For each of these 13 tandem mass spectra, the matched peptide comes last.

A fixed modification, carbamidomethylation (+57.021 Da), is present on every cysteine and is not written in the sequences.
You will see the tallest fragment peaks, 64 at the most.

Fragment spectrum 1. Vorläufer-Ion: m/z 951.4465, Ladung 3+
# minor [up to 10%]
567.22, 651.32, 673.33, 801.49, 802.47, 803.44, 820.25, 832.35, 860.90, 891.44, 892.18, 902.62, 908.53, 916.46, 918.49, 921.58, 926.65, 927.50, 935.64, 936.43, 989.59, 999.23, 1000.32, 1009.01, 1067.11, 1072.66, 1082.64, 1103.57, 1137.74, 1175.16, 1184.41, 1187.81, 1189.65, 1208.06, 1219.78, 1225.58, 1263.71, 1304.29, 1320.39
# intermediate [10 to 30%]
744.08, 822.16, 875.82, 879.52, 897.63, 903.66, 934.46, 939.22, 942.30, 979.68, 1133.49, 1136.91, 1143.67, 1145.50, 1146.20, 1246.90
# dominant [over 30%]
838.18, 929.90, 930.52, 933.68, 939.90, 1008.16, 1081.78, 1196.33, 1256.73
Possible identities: {"GSTDTTQFGVTDGVNAGPYGHVADSSAIK": 0.90}
Share of listed intensity explained: 46% | Stretches of unproven order: G1-S2, Q7-F8, G13-V14, N15-A16, G17-G20, H21-K29
Explained peaks: y9 at 927.50, y13++ at 651.32, y15++ at 744.08, y17++ at 822.16, y18++ at 879.52, y19++ at 929.90, y20++ at 979.68, y21++ at 1008.16, y23++ at 1145.50, y24++ at 1196.33, y25++ at 1246.90, y26++ at 1304.29, y27+++ at 903.66, b8 at 838.18, b8-H2O at 820.25, y22++ or b22++ at 1081.78

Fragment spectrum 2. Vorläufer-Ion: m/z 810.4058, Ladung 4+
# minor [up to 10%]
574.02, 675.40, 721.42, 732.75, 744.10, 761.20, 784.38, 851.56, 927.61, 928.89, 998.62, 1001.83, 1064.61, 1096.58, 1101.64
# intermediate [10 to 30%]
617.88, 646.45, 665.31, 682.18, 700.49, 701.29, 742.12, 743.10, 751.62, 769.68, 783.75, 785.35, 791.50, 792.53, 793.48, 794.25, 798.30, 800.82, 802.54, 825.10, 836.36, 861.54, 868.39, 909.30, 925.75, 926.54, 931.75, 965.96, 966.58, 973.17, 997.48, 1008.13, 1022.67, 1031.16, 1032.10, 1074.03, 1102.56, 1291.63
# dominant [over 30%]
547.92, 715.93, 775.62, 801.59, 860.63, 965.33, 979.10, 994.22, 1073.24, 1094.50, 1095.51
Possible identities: {"KAEQALTSGNLDKEYAPIGGTPEFCLETAK": 0.99}
Share of listed intensity explained: 40% | Stretches of unproven order: K1-Y15, C25-K30
Explained peaks: y6 at 721.42, y7 at 868.39, y8 at 997.48, y9 at 1094.50, y9++ at 547.92, b15++ at 825.10, b16++ at 860.63, b17++ at 909.30, b18++ at 965.33, b19++ at 994.22, b20++ at 1022.67, b21++ at 1073.24, b21+++ at 715.93, y8 13C at 998.62, y9 13C at 1095.51

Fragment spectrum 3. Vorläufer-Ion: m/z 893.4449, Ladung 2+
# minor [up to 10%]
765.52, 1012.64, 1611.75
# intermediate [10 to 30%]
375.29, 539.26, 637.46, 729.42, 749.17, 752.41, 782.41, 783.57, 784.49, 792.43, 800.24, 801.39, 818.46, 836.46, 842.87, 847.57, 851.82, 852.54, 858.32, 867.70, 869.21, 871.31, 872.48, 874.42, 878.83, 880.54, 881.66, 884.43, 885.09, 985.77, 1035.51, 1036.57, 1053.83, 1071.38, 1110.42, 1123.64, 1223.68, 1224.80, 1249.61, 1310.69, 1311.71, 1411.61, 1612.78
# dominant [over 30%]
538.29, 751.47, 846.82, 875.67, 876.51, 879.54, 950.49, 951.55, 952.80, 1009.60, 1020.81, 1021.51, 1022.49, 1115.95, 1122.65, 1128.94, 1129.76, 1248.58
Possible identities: {"TTSWSTTAAQNVYSLR": 0.99}
Share of listed intensity explained: 51% | Stretches of unproven order: S14-L15
Explained peaks: y3 at 375.29, y4 at 538.29, y5 at 637.46, y6 at 751.47, y7 at 879.54, y8 at 950.49, y9 at 1021.51, y10 at 1122.65, y11 at 1223.68, y12 at 1310.69, y13++ at 749.17, y14++ at 792.43, y15++ at 842.87, b8 at 836.46, b10 at 1035.51, b12 at 1248.58, b13 at 1411.61, b15 at 1611.75, y14-H2O++ at 783.57, b8-H2O at 818.46, parent-H2O++ at 884.43, y4 13C at 539.26, y6 13C at 752.41, y7 13C at 880.54, y8 13C at 951.55, y9 13C at 1022.49, b10 13C at 1036.57, y10 13C at 1123.64, y11 13C at 1224.80, b12 13C at 1249.61, y12 13C at 1311.71, b15 13C at 1612.78

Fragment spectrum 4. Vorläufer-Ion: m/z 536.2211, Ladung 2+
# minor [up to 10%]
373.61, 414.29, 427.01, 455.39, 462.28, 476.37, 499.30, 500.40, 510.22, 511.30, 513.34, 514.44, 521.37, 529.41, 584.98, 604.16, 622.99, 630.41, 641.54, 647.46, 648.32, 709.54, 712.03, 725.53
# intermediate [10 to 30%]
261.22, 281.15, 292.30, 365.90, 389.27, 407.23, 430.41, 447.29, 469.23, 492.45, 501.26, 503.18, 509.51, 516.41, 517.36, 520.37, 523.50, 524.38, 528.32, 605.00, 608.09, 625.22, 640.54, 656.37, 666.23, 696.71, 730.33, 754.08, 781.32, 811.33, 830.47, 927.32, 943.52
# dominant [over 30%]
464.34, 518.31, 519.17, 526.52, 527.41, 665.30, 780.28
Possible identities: {"SGFDMSGENK": 0.90}
Share of listed intensity explained: 39% | Stretches of unproven order: S1-G2, M5-S6, G7-E8, N9-K10
Explained peaks: y2 at 261.22, y4 at 447.29, y6 at 665.30, y7 at 780.28, y8 at 927.32, y8++ at 464.34, b3 at 292.30, b4 at 407.23, b6 at 625.22, b8 at 811.33, y6-H2O at 647.46, b4-H2O at 389.27, a5 at 510.22, parent-H2O++ at 527.41, y6 13C at 666.23, y7 13C at 781.32

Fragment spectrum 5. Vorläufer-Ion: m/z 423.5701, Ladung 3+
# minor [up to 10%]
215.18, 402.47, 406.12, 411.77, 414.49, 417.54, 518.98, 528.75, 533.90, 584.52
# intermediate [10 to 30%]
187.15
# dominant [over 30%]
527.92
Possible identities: {"TISNLQTVQHK": 0.90}
Share of listed intensity explained: 80% | Stretches of unproven order: T1-I2, S3-K11
Explained peaks: y9++ at 527.92, b2 at 215.18, y9-H2O++ at 518.98, a2 at 187.15

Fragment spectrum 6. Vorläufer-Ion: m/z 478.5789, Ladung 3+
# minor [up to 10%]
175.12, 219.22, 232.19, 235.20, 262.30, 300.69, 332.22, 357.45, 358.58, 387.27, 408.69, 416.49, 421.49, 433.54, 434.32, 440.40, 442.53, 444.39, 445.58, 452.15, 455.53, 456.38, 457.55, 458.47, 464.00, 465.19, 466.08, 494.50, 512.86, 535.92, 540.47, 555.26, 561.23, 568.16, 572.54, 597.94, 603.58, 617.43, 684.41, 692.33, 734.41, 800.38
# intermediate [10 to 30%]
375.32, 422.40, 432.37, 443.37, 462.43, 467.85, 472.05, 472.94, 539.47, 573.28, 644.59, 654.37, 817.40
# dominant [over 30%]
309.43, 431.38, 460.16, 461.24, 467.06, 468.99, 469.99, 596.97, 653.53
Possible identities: {"KIDTDEDNKLSR": 0.99}
Share of listed intensity explained: 35% | Stretches of unproven order: T4-D5, E6-D7, N8-K9
Explained peaks: y1 at 175.12, y2 at 262.30, y3 at 375.32, y5 at 617.43, y5++ at 309.43, y7++ at 431.38, y9++ at 539.47, y10++ at 596.97, y11++ at 653.53, b5 at 573.28, b7 at 817.40, y7-H2O++ at 422.40, b5-H2O at 555.26

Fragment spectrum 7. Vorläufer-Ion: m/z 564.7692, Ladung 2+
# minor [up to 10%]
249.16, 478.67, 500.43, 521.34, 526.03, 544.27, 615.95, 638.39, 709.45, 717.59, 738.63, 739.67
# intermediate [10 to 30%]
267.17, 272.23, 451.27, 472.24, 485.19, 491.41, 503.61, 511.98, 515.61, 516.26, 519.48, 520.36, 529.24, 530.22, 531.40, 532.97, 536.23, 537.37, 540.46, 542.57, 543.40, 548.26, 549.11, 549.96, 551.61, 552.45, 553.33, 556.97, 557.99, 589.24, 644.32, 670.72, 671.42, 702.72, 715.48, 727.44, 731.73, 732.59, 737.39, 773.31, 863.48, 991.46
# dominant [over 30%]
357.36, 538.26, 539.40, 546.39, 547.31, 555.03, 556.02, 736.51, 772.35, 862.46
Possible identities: {"HEFENDPLK": 0.99}
Share of listed intensity explained: 25% | Protein: Heat shock 70 kDa protein 12A (CGI_10012117, K1P486) | Location: 29-37 | Stretches of unproven order: P7-K9
Explained peaks: y3 at 357.36, y4 at 472.24, y6 at 715.48, y7 at 862.46, y8 at 991.46, b2 at 267.17, b4 at 543.40, b6 at 772.35, b2-H2O at 249.16, parent-H2O++ at 556.02, b6 13C at 773.31, y7 13C at 863.48

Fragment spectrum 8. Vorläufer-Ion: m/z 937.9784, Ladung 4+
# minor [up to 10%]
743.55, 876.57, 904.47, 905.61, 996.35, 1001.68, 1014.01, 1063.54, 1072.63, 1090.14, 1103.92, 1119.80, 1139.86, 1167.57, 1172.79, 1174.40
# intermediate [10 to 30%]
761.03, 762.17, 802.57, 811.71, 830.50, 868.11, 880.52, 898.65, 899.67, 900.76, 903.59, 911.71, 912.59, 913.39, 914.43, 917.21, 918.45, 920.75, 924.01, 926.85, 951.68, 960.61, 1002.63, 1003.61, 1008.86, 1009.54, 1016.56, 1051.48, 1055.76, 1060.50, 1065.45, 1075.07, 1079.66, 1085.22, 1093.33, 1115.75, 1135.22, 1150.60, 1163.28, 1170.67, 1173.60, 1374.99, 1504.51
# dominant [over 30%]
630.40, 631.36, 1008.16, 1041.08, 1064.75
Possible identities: {"LGFLPQEIGNCESLTELILTENYLEELPSTIGR": 0.90}
Share of listed intensity explained: 32% | Protein: Protein lap4 (CGI_10025025, K1QIL3) | Location: 279-311 | Stretches of unproven order: L1-I8, G9-L17, E21-L24, P28-R33
Explained peaks: y6 at 630.40, y7 at 743.55, y9 at 1001.68, y13++ at 761.03, y15++ at 868.11, b8 at 898.65, b17++ at 951.68, b18++ at 1008.16, b19++ at 1064.75, b24++ at 1374.99, b8-H2O at 880.52, b10-H2O at 1051.48, y6 13C at 631.36

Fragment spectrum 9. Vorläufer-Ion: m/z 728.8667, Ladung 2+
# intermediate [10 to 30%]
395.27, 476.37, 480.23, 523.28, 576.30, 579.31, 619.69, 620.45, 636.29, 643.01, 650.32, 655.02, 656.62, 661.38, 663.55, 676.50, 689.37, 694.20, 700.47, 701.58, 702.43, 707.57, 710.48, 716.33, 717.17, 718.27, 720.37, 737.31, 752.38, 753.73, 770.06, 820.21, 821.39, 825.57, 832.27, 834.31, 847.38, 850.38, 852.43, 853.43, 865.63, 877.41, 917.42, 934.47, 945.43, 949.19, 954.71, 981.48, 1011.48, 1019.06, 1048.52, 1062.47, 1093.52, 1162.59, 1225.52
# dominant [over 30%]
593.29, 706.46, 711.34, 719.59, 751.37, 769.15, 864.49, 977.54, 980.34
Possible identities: {"MYNALLDIQYGR": 0.99}
Share of listed intensity explained: 49% | Protein: Branched-chain-amino-acid aminotransferase (A0A8W8N8Y6) | Location: 372-383 | Stretches of unproven order: G11-R12
Explained peaks: y3 at 395.27, y4 at 523.28, y5 at 636.29, y6 at 751.37, y7 at 864.49, y8 at 977.54, y9 at 1048.52, y10 at 1162.59, y11++ at 663.55, b4 at 480.23, b5 at 593.29, b6 at 706.46, b7 at 821.39, b8 at 934.47, b9 at 1062.47, b10 at 1225.52, b5-NH3 at 576.30, b6-NH3 at 689.37, b8-NH3 at 917.42, parent-H2O++ at 719.59, b6 13C at 707.57, y6 13C at 752.38, y7 13C at 865.63

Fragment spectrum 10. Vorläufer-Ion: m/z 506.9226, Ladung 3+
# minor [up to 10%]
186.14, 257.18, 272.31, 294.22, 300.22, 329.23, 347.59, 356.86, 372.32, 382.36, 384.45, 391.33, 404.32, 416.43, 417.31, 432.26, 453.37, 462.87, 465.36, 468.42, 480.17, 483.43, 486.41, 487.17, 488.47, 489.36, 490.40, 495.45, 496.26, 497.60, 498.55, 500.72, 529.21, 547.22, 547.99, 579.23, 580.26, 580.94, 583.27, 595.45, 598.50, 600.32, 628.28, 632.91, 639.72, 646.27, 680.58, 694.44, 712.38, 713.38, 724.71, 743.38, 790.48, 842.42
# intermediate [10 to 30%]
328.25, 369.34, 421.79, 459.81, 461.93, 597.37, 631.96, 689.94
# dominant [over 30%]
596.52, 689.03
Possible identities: {"AANAPGDPIPEHTTK": 0.99}
Share of listed intensity explained: 59% | Stretches of unproven order: P5-D7, P8-I9, P10-E11, H12-K15
Explained peaks: y4 at 486.41, y6 at 712.38, y6++ at 356.86, y8++ at 461.93, y11++ at 596.52, y12++ at 631.96, y12+++ at 421.79, y13++ at 689.03, y13+++ at 459.81, b3 at 257.18, b4 at 328.25, y6 13C at 713.38

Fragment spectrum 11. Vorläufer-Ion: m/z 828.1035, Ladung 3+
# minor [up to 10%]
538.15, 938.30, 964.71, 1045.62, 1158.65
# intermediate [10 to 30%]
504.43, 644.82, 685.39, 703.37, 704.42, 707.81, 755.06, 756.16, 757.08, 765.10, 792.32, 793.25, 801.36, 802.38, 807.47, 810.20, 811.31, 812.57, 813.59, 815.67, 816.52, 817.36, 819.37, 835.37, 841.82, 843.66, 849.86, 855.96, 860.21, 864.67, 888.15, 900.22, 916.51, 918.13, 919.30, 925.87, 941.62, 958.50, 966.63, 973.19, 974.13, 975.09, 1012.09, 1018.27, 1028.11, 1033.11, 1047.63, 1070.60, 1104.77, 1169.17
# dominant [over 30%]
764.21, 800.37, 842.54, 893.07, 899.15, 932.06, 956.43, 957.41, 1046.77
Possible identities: {"LAIIEYMPLLAGQLGVDFFDEK": 0.90}
Share of listed intensity explained: 33% | Stretches of unproven order: L1-Y6, M7-L14, G15-V16, D17-F18, D20-K22
Explained peaks: y4 at 538.15, y6 at 800.37, y8 at 956.43, b6 at 703.37, b14++ at 764.21, b18++ at 973.19, b19++ at 1046.77, y5 or b6-H2O at 685.39, y7 or b17++ at 899.15, y8 13C at 957.41

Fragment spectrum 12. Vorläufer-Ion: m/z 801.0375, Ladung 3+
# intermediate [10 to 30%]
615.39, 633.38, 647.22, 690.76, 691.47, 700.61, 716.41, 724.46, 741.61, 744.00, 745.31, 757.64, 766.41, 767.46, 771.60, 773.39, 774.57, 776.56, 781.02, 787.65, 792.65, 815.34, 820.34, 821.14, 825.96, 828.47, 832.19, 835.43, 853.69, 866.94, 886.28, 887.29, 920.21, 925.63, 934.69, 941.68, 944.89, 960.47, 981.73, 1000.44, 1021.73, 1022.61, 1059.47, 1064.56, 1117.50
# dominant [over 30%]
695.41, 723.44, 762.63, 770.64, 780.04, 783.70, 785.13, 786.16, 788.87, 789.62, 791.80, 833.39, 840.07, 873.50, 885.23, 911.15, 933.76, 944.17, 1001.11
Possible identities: {"GEVSFIEASTSGPGSSNAPSFNMK": 0.90}
Share of listed intensity explained: 23% | Protein: Neuroglian (CGI_10002881, K1QS90) | Location: 828-851 | Stretches of unproven order: G1-F5, T10-A18, P19-K24
Explained peaks: y6 at 723.44, y15++ at 741.61, y16++ at 785.13, y17++ at 820.34, y18++ at 885.23, y19++ at 941.68, b6 at 633.38, b7 at 762.63, b8 at 833.39, b18++ at 840.07, b6-H2O at 615.39, y6 13C at 724.46

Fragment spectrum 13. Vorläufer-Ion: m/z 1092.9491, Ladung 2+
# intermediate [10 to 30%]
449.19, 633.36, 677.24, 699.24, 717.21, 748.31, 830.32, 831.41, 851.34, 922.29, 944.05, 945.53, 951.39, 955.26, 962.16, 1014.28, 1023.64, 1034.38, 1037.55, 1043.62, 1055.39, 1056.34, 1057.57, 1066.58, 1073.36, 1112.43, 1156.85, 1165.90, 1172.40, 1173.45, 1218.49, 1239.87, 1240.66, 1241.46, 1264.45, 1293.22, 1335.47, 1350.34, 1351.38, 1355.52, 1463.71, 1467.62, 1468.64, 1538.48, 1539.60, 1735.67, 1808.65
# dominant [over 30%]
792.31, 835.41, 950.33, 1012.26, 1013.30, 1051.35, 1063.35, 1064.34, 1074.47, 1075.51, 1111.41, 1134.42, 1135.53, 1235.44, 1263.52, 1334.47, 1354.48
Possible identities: {"YNVDDDEAEALDSDENGWK": 0.99}
Share of listed intensity explained: 41% | Stretches of unproven order: Y1-V3, E15-K19
Explained peaks: y5 at 633.36, y6 at 748.31, y7 at 835.41, y8 at 950.33, y9 at 1063.35, y10 at 1134.42, y11 at 1263.52, y12 at 1334.47, y13 at 1463.71, y16 at 1808.65, b7 at 851.34, b8 at 922.29, b9 at 1051.35, b11 at 1235.44, b12 at 1350.34, y17-H2O++ at 945.53, b9-NH3 at 1034.38, b11-NH3 at 1218.49, y8 13C at 951.39, y10 13C at 1135.53, y11 13C at 1264.45, y12 13C at 1335.47, b12 13C at 1351.38

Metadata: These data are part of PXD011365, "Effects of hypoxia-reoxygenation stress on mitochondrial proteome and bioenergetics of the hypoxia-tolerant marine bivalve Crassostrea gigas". Taxonomy: Magallana gigas. For digestion, trypsin was used. Expect fragment mass errors of up to 0.5 m/z.